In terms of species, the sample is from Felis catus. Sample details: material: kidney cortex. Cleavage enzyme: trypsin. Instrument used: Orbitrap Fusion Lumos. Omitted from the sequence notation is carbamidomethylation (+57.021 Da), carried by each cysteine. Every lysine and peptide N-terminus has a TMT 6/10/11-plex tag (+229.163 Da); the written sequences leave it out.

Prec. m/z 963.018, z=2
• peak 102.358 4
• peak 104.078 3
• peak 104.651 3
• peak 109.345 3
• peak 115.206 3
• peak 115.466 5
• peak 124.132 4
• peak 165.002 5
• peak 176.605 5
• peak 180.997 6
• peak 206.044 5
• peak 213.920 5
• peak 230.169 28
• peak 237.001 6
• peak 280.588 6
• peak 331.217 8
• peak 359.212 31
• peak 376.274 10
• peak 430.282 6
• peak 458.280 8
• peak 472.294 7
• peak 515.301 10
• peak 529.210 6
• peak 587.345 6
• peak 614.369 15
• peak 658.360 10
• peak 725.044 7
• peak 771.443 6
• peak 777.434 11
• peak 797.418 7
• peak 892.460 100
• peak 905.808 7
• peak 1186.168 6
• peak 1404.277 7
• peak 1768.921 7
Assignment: EIEGLTQQYEEK
Probability correct: 99%
Elemental formula: C79[13C]8H139N17[15N]2O29 | Source protein: Myosin heavy chain 11 (MYH11, A0ABI7XLU1) | Precursor neutral mass: 1924.021 Da | Residues whose order the peaks leave open: E3-G4, T6-Q8, Y9-E11
Assigned peaks:
• peak 102.358 4 (?)
• peak 104.078 3 (?)
• peak 104.651 3 (?)
• peak 109.345 3 (?)
• peak 115.206 3 (?)
• peak 115.466 5 (?)
• peak 124.132 4 (?)
• peak 165.002 5 (?)
• peak 176.605 5 (?)
• peak 180.997 6 (?)
• peak 206.044 5 (?)
• peak 213.920 5 (?)
• peak 230.169 28 (cleaved tag)
• peak 237.001 6 (?)
• peak 280.588 6 (?)
• peak 331.217 8 (a_1)
• peak 359.212 31 (b_1)
• peak 376.274 10 (y_1)
• peak 430.282 6 (?)
• peak 458.280 8 (?)
• peak 472.294 7 (b_2)
• peak 515.301 10 (?)
• peak 529.210 6 (?)
• peak 587.345 6 (?)
• peak 614.369 15 (?)
• peak 658.360 10 (b_4)
• peak 725.044 7 (?)
• peak 771.443 6 (b_5)
• peak 777.434 11 (?)
• peak 797.418 7 (y_4)
• peak 892.460 100 (?)
• peak 905.808 7 (?)
• peak 1186.168 6 (?)
• peak 1404.277 7 (?)
• peak 1768.921 7 (?)